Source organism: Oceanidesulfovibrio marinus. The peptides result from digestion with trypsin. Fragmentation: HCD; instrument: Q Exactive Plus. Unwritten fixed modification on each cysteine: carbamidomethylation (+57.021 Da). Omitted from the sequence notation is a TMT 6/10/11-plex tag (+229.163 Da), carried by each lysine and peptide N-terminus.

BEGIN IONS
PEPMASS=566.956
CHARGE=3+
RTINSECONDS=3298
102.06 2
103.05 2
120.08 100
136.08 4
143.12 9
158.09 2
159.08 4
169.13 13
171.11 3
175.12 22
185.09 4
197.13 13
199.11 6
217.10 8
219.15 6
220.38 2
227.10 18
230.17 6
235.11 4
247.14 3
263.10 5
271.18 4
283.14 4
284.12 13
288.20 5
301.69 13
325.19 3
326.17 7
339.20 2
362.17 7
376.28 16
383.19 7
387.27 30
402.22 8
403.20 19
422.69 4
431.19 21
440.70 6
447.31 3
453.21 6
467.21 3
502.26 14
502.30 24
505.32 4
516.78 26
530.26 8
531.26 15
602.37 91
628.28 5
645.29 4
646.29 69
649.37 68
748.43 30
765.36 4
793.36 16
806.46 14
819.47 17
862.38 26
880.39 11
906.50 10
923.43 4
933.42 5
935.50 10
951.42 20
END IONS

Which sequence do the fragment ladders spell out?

Neutral mass 1697.846 Da (precursor m/z 566.956, 3+).

Here is the y series, read from the C-terminus and starting from water plus a proton (19.018):
y1 175.12: +156.10 = R
y2 288.20: +113.08 = L/I
y3 387.27: +99.07 = V
y4 502.30: +115.03 = D
y5 649.37: +147.07 = F
y6 748.43: +99.06 = V
y7 819.47: +71.04 = A
y8 906.50: +87.03 = S
Step from the last y ion to MH+: 792.35 = unidentified residues

b series, reading in from the N-terminus, initial value a proton (1.007):
b2 402.22: +401.21 = maybe D + G, after taking off the terminal +229.16; order not shown
b3 531.26: +129.04 = E
b4 646.29: +115.03 = D
b5 793.36: +147.07 = F
b6 880.39: +87.03 = S
b7 951.42: +71.03 = A

Sequence with mass gaps: [401.21 Da]EDFSAVFDVLR. Any L could be I.

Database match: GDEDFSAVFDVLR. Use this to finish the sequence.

Gap 401.21 -> (+229.16)-GD (401.211)
The peptide's calculated mass is 1697.846 Da.

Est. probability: 99%
Identified fragments:
102.06	Imm-E
120.08	Imm-F
143.12	int AV-CO
158.09	y1-NH3
159.08	int SA
171.11	int AV
175.12	y1
217.10	int FS-H2O
219.15	int VF-CO
230.17	intact tag
235.11	int FS
247.14	int VF
263.10	int DF
271.18	y2-NH3
288.20	y2
325.19	y5^2+
362.17	int VFD
387.27	y3
402.22	b2
502.30	y4
531.26	b3
628.28	b4-H2O
646.29	b4
649.37	y5
748.43	y6
765.36	a5
793.36	b5
819.47	y7
862.38	b6-H2O
880.39	b6
906.50	y8
923.43	a7
933.42	b7-H2O
951.42	b7